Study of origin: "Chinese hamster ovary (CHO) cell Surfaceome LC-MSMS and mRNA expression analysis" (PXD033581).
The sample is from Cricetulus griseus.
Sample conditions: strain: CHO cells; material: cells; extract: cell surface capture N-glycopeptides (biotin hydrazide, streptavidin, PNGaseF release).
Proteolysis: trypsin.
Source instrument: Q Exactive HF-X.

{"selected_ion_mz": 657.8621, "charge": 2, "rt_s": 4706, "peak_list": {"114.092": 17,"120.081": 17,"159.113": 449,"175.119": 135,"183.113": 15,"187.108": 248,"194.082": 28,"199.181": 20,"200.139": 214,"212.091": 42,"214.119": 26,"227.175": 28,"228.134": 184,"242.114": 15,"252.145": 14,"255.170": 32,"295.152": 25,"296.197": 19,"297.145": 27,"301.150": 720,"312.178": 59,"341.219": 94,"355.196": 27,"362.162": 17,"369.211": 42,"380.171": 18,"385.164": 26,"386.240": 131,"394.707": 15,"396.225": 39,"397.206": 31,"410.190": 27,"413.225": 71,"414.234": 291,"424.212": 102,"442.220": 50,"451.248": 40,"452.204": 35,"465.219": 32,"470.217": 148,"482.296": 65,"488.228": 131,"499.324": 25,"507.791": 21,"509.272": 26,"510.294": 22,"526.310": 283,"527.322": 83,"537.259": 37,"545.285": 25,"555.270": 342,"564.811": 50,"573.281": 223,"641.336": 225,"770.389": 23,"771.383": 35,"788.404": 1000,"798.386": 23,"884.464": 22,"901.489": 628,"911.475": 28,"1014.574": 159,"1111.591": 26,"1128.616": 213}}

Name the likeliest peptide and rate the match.
SVNLIFN(deam)LTHR
How sure: 0.99

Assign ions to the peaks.
Imm-F: 120.081
a2: 159.113
y1: 175.119
b2: 187.108
int. LI-CO: 199.181
int. NL-CO: 200.139
int. VN: 214.119
int. LI: 227.175
int. NL: 228.134
y2-NH3: 295.152
b3: 301.150
y2: 312.178
int. NLI: 341.219
a4: 386.240
y6 2+: 394.707
b4-H2O: 396.225
b4-NH3: 397.206
y3: 413.225
b4: 414.234
y7 2+: 451.248
a5: 499.324
y8 2+: 507.791
b5-NH3: 510.294
y4: 526.310
b5: 527.322
y9 2+: 564.811
y5: 641.336
y6-H2O: 770.389
y6-NH3: 771.383
y6: 788.404
y7-NH3: 884.464
y7: 901.489
y8: 1014.574
y9-NH3: 1111.591
y9: 1128.616

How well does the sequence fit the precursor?
By calculation the m/z is 657.8619, which means an error of +0.4 ppm.

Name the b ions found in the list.
b2, b3, b4 and b5.